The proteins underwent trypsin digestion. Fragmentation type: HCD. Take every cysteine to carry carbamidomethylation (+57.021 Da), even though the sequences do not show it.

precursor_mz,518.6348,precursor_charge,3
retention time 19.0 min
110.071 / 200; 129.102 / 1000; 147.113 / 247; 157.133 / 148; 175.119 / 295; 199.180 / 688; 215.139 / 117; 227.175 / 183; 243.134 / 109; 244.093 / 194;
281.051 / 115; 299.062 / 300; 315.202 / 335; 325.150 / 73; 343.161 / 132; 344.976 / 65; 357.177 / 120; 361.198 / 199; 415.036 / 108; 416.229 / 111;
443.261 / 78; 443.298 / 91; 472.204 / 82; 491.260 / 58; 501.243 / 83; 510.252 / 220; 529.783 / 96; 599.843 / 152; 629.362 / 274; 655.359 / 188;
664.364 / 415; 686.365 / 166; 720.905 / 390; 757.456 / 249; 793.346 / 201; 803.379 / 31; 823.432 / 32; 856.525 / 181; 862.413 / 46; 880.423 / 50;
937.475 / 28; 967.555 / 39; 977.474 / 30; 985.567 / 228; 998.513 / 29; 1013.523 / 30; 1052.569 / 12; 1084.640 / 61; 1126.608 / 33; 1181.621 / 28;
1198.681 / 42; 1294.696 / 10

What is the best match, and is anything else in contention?
ILENVEVKGEKPAK [99%]

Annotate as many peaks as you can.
[(147.113, "y1"), (315.202, "y3"), (443.298, "y4"), (629.362, "y6"), (757.456, "y7"), (856.525, "y8"), (985.567, "y9"), (1084.640, "y10"), (1198.681, "y11"), (599.843, "y11²⁺"), (664.364, "y12²⁺"), (720.905, "y13²⁺"), (227.175, "b2"), (129.102, "y1-H2O"), (967.555, "y9-H2O"), (655.359, "y12-H2O²⁺"), (199.180, "a2"), (215.139, "internal LE-CO"), (243.134, "internal LE"), (244.093, "internal EN"), (325.150, "internal ENV-H2O"), (343.161, "internal ENV"), (357.177, "internal LEN"), (443.261, "internal KGEK"), (472.204, "internal ENVE")]

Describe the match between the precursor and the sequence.
That is an error of +0.1 ppm, since the calculated m/z is 518.6348.

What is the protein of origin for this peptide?
Peptidyl-prolyl cis-trans isomerase D (PPID, Q08752), residues 161 to 174.

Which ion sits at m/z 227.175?
The m/z 227.175 peak is b2, meaning the first 2 residues (IL), charge 1+.